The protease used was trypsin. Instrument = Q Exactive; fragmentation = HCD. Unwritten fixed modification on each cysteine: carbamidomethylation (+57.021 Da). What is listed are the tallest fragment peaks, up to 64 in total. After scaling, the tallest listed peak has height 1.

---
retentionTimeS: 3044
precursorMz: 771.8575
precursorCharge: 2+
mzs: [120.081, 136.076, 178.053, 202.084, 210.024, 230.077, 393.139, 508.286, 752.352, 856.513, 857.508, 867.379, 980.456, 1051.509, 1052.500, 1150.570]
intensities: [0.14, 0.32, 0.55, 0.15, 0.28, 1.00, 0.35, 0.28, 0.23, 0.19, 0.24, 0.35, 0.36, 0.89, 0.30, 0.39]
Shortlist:
#1 DNYVALDEDYGLR, probability 0.99
Molecular formula: C67H99N17O25
Calculated mass: 1541.6998 Da
Error: +0.4 ppm
Share of listed intensity explained: 72%
Cleavages seen: 7 of 12
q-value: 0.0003
Fragment ions:
mz,ion
508.286,y4
752.352,y6
867.379,y7
980.456,y8
1051.509,y9
1150.570,y10
230.077,b2
393.139,b3
202.084,a2
136.076,immonium Y